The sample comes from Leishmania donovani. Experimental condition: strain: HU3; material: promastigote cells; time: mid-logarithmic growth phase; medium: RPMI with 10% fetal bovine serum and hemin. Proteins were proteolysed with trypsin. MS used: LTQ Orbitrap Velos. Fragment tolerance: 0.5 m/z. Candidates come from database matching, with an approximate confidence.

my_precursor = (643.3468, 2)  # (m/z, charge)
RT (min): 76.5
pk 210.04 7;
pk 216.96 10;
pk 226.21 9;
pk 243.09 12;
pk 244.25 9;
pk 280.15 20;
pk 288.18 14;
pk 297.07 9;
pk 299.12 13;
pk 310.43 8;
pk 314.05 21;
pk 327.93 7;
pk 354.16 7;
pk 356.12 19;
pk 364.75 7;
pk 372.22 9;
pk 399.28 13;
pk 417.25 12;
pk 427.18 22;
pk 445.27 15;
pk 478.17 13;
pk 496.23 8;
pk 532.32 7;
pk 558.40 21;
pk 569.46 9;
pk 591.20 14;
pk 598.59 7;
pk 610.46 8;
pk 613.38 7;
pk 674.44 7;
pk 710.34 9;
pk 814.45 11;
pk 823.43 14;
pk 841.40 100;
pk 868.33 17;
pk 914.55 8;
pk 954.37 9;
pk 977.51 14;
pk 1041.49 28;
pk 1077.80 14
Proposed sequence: FPSLPADGEKPK (prob. 99%)
Elemental formula: C59H92N14O18
Calculated monoisotopic mass: 1284.6714 Da
Precursor error: +5.9 ppm
Explained intensity: 55%
Backbone bonds with an ion: 6 of 11
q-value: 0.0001
Precursor neutral mass: 1284.679 Da
Order not fixed by the main ion series: F1-P2, P5-A6, G8-E9, K10-K12
Fragment matches: 216.96 = a2, 226.21 = y2-H2O, 314.05 = b3-H2O, 354.16 = y3-H2O, 372.22 = y3, 417.25 = a4, 427.18 = b4-H2O, 445.27 = b4, 478.17 = y9++, 558.40 = y5, 613.38 = b6, 710.34 = b7-H2O, 823.43 = y8-H2O, 841.40 = y8, 914.55 = b9, 954.37 = y9, 1041.49 = y10